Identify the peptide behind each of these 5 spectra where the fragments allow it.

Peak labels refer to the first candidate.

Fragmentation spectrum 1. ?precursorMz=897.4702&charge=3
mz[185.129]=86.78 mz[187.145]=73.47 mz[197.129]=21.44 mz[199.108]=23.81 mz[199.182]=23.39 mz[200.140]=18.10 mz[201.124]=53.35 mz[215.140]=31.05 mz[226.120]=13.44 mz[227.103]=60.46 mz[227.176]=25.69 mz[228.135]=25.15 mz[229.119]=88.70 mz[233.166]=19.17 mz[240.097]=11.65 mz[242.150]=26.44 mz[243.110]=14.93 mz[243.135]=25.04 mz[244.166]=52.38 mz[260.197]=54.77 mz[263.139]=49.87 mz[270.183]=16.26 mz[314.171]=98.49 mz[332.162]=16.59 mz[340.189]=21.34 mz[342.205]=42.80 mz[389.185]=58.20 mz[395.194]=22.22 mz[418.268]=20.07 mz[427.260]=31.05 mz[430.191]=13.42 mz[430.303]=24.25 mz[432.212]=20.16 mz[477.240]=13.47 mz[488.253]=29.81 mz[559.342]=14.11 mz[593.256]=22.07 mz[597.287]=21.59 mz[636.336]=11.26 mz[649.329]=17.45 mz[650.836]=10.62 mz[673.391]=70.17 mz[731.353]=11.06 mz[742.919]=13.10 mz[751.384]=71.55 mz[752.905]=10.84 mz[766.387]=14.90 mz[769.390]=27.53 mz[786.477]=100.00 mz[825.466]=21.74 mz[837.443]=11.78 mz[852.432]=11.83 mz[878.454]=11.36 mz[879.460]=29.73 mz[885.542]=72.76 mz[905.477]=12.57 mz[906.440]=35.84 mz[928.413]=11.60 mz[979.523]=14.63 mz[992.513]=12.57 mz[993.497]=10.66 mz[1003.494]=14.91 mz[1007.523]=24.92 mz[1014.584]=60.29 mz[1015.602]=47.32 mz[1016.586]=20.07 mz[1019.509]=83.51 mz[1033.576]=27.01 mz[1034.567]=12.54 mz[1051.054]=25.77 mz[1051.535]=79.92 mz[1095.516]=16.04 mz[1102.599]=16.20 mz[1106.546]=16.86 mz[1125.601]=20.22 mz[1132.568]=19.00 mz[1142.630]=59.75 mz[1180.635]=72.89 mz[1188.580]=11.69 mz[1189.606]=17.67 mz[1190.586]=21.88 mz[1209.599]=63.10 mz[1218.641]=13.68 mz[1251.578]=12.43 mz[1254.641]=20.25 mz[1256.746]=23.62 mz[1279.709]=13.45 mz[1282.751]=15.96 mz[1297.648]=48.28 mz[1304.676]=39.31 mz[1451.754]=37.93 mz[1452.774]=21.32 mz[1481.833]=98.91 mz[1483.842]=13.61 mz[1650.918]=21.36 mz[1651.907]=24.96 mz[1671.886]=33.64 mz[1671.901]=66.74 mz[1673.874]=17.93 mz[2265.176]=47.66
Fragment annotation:
mz,ion
260.20,y2
187.15,y3++
430.30,y4
559.34,y5
673.39,y6
786.48,y7
885.54,y8
1014.58,y9
1142.63,y10
1481.83,y13
825.47,y15++
1007.52,y18++
1051.05,y19++
1132.57,y20++
185.13,b2
314.17,b3
427.26,b4
928.41,b8
1209.60,b11
1125.60,y10-NH3
340.19,PEL internal
342.21,EVL internal
395.19,PAPE internal
597.29,PELQE internal
636.34,PAPELQ internal
Ranking:
1) ALELYSDNIPAPELQEVLNEGILK, carrying a sodium ion in place of a proton (+21.982 Da) at an undetermined site (prob. 0.90)
Organism: Danio rerio

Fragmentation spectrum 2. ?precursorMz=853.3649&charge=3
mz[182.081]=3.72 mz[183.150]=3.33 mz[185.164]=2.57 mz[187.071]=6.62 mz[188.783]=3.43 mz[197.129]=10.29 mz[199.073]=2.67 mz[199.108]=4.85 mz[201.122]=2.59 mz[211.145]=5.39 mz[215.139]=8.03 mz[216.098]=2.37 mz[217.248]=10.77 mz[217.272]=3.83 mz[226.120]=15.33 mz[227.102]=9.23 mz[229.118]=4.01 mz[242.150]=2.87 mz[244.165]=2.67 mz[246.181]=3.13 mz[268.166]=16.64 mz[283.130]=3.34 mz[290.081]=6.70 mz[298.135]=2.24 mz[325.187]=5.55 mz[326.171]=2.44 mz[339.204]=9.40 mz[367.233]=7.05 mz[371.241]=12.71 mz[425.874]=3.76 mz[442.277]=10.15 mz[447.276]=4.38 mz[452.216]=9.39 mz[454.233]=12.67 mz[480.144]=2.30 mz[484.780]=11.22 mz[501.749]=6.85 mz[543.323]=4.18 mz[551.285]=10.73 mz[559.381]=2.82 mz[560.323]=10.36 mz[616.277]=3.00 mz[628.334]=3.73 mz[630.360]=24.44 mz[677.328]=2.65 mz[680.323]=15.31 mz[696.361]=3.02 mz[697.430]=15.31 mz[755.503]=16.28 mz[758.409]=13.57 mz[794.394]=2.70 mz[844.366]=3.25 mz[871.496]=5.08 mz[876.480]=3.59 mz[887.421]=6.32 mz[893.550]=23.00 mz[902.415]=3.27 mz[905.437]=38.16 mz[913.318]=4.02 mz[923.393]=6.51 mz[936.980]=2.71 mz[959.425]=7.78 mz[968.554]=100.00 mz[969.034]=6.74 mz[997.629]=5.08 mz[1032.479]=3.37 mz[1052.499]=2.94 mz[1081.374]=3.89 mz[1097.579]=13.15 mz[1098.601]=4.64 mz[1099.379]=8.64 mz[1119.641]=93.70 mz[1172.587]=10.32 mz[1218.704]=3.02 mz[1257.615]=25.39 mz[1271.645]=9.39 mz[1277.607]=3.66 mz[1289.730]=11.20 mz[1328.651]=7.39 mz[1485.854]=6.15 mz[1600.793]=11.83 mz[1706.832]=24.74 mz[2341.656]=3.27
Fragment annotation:
mz,ion
371.24,y3
442.28,y4
543.32,y5
630.36,y6
758.41,y7
871.50,y8
968.55,y9
484.78,y9++
1097.58,y10
1257.62,y11
1328.65,y12
913.32,b8
1099.38,b10
1081.37,b10-H2O
268.17,APV internal
339.20,PLQ internal
Ranking:
1) C(cam)SC(cam)YGN(deam)GIGEMAC(cam)EPLQSTAPVR (prob. 0.90)
Theoretical neutral mass: 2557.0706 Da
Share of listed intensity explained: 33%
Organism: Danio rerio

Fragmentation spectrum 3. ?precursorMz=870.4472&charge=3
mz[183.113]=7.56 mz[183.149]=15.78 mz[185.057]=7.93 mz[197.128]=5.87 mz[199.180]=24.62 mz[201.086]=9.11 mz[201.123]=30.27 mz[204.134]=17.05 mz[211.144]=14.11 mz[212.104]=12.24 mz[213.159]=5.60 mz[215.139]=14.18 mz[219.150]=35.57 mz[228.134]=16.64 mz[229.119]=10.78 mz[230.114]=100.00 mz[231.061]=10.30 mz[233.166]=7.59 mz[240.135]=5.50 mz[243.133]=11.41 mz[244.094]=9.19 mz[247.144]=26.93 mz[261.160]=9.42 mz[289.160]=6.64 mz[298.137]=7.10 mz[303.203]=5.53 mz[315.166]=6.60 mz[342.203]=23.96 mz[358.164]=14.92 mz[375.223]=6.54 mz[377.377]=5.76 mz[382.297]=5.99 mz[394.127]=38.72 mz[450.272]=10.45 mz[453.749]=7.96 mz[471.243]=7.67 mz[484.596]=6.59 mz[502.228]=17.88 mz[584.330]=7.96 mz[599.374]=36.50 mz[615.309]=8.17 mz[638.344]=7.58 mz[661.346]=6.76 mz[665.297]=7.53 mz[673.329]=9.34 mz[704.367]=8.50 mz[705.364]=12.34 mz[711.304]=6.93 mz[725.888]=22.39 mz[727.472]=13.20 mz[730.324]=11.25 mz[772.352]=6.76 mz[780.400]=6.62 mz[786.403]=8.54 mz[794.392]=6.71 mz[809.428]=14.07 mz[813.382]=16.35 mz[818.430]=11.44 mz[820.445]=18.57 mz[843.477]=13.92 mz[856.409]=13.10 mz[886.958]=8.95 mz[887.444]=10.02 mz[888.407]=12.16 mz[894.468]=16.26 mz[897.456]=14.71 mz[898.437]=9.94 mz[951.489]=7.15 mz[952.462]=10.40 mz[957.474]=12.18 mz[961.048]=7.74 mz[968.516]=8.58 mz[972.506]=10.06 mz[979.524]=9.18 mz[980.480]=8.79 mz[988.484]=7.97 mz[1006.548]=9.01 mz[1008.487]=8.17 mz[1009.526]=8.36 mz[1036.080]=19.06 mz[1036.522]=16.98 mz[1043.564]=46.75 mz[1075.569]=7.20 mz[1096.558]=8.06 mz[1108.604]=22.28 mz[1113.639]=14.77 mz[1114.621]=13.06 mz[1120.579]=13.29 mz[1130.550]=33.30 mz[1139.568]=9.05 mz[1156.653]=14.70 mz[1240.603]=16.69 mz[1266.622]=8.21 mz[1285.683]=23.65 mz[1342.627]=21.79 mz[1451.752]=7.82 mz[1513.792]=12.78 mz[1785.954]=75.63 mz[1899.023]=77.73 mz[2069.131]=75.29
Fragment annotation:
mz,ion
599.37,y5
727.47,y6
1113.64,y9
1785.95,y15
1899.02,y16
1006.55,y17++
2069.13,y18
1108.60,y19++
231.06,b2
394.13,b3
711.30,b6
813.38,b14++
Ranking:
1) DDYFGLITFSSHIQ(deam)AWKPELLK (prob. 0.90)
Theoretical neutral mass: 2608.3213 Da
Share of listed intensity explained: 25%
Organism: Danio rerio

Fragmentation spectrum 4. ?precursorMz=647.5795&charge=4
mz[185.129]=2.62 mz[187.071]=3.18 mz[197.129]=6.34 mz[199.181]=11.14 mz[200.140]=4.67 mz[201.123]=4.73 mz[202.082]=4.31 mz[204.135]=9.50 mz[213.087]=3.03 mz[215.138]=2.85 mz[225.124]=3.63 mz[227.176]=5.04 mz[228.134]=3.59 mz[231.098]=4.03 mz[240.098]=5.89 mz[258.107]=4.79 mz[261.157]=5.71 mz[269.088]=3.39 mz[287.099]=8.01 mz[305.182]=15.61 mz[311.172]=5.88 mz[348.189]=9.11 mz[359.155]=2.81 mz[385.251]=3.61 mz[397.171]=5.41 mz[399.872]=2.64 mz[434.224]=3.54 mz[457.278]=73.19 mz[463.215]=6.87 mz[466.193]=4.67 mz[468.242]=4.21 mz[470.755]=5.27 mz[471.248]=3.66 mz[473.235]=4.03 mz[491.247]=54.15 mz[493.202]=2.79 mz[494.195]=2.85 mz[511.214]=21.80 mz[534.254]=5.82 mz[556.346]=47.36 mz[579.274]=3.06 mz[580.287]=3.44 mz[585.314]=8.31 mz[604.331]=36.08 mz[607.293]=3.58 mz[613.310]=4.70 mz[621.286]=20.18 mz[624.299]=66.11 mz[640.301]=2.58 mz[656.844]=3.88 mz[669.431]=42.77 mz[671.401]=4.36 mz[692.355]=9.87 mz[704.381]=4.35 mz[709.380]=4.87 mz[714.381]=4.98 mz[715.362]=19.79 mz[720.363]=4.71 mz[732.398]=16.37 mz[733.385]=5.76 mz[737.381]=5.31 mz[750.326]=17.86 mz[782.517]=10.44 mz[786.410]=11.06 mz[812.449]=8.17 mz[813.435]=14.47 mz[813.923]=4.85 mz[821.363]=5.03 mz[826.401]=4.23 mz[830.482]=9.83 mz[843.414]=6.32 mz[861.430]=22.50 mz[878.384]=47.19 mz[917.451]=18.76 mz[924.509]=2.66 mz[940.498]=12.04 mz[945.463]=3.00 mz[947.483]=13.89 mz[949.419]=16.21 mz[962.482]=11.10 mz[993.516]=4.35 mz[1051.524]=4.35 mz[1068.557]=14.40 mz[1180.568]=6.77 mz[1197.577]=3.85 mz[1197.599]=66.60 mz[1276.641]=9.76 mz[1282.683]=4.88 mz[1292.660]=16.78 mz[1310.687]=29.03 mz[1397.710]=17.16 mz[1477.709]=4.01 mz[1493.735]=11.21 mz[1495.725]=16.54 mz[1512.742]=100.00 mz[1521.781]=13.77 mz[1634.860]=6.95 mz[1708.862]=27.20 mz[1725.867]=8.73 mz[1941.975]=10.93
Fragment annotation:
mz,ion
204.14,y2
305.18,y3
434.22,y4
491.25,y5
604.33,y6
732.40,y7
861.43,y8
962.48,y9
585.31,b4
812.45,b6
940.50,b7
470.76,b7++
1068.56,b8
1197.60,b9
399.87,b9+++
1310.69,b10
1397.71,b11
1512.74,b12
473.24,y5-H2O
714.38,y7-H2O
715.36,y7-NH3
843.41,y8-H2O
945.46,y9-NH3
1051.52,b8-NH3
1180.57,b9-NH3
1292.66,b10-H2O
1495.73,b12-NH3
1708.86,b14-H2O
1282.68,a10
187.07,GE internal
197.13,LT-H2O internal
200.14,NL-CO internal
201.12,IS internal
213.09,TE-H2O internal
215.14,LT internal
228.13,NL internal
231.10,TE internal
240.10,QE-H2O internal
258.11,QE internal
359.16,TEQ internal
Ranking:
1) RENK(cam)NLQQEISDLTEQLGETGK (prob. 0.30)
2) (cam)-RENKNLQQEISDLTEQLGETGK (prob. 0.20)
3) (cam)-RENKNLQQEISDLTEQIGETGK (prob. 0.20)

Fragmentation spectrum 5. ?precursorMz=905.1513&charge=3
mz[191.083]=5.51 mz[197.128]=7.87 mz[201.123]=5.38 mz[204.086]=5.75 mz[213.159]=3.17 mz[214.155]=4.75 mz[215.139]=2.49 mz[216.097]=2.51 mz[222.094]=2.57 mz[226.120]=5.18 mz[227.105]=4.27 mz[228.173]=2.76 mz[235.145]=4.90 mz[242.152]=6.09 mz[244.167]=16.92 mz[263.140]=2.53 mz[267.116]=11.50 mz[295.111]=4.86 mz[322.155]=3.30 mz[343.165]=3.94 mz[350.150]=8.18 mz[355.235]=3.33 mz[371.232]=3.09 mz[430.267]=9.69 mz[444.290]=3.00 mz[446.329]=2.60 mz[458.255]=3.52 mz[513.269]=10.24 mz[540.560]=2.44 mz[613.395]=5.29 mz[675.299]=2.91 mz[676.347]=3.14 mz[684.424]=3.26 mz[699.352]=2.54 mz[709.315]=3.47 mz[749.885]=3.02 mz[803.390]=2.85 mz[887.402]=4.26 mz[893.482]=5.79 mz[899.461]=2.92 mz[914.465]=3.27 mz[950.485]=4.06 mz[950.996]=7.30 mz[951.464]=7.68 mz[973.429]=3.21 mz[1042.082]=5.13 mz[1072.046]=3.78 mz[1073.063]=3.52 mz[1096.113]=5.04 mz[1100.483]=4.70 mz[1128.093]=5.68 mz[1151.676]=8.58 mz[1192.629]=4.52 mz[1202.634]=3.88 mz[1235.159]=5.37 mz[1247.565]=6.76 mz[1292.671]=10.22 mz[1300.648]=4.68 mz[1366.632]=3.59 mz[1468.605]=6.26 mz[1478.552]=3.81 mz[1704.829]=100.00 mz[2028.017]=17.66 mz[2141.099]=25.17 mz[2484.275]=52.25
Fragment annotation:
mz,ion
444.29,y4
950.49,y16++
2028.02,y17
2141.10,y18
2484.28,y21
228.17,b2
458.26,b4
684.42,b6
914.47,b15++
430.27,a4
355.24,LLQ internal
Ranking:
1) KVTELLQLC(cam)DQLRDDTLPELGVR selected as M+2 (prob. 0.35)

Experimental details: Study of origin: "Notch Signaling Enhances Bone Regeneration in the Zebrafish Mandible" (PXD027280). The biological source of the sample is Danio rerio. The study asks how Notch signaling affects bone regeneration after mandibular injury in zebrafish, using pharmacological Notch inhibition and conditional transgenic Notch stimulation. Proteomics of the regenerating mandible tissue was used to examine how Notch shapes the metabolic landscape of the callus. Proteins were cut into peptides with trypsin. The peptides were measured on Q Exactive HF. Fragment peaks have been charge-reduced to 1+ wherever their charge could be determined.